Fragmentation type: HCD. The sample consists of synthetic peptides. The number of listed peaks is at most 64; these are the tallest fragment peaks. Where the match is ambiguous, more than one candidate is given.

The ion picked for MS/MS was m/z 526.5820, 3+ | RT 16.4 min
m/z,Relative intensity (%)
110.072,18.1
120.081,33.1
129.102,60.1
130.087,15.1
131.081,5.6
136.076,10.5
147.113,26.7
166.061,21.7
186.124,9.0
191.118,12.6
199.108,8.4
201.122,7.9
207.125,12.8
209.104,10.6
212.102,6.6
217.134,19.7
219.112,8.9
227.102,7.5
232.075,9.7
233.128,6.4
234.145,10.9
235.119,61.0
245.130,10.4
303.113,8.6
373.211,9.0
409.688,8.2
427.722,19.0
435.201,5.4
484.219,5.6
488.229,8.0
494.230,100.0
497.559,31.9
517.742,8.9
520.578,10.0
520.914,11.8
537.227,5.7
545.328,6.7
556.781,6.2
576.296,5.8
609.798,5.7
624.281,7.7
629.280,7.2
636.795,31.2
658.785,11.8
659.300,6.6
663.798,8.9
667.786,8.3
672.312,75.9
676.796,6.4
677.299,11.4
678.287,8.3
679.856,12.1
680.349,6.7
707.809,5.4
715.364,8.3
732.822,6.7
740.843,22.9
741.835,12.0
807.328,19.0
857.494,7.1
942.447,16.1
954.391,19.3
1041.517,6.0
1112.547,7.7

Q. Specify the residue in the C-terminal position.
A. Lysine, i.e. K.

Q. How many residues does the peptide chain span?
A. Residue count: 14.

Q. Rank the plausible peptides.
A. PHAC[Carbamidomethyl]AVC[Carbamidomethyl]ARSFSSK
Estimated probability: 0.99

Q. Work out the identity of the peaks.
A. 110.072 (Imm-H), 120.081 (Imm-F), 129.102 (y1-H2O), 130.087 (y1-NH3), 147.113 (y1), 207.125 (a2), 234.145 (y2), 235.119 (b2), 303.113 (int AC[Carbamidomethyl]A), 494.230 (y13+++), 520.578 (precursor-H2O+++), 520.914 (precursor-H2O+++ isotope), 537.227 (b5), 556.781 (y10++), 629.280 (b11++), 636.795 (y11++), 663.798 (b12-H2O++), 672.312 (y12++), 707.809 (b13-NH3++), 740.843 (y13++), 942.447 (y8), 1041.517 (y9), 1112.547 (y10)